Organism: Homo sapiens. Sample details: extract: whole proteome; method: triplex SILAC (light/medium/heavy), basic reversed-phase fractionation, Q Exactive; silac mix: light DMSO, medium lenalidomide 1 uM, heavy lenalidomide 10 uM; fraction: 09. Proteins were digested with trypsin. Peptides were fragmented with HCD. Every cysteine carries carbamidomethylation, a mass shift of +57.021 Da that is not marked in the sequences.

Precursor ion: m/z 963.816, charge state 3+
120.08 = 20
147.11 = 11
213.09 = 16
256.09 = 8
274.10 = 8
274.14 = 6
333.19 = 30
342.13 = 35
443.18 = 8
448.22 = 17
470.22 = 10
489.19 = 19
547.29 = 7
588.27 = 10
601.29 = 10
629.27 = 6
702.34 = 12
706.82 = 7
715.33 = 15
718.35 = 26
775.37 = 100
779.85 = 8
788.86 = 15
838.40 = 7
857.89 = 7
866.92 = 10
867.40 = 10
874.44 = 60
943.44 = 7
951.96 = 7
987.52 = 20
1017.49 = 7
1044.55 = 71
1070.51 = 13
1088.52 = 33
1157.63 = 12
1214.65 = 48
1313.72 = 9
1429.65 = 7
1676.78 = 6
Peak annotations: 147.11 -> y1 | 333.19 -> y2 | 448.22 -> y3 | 547.29 -> y4 | 718.35 -> y6 | 775.37 -> y7 | 874.44 -> y8 | 987.52 -> y9 | 1044.55 -> y10 | 1157.63 -> y11 | 1214.65 -> y12 | 1313.72 -> y13 | 274.10 -> b3 | 1017.49 -> b10 | 1088.52 -> b11 | 1429.65 -> b14 | 715.33 -> b14^2 | 788.86 -> b15^2 | 838.40 -> b16^2 | 951.96 -> b19^2 | 256.09 -> b3-H2O | 470.22 -> b5-H2O | 1070.51 -> b11-H2O | 779.85 -> b15-H2O^2 | 857.89 -> b17-H2O^2 | 943.44 -> b19-NH3^2 | 213.09 -> internal PD | 342.13 -> internal PDE | 489.19 -> internal PDEF | 588.27 -> internal PDEFV | 120.08 -> immonium F
Ranked matches:
#1 EGSLTGTKDQAPDEFVGLGLVGGNVDWK (prob. 0.99)
PTMs: none
From protein: Brefeldin A-inhibited guanine nucleotide-exchange protein 1 (ARFGEF1, Q9Y6D6)
Residues: 1077-1104
Precursor neutral mass: 2888.426 Da
Order not shown by the fragments: E1-S3, L4-Q10, P12-E14, G23-N24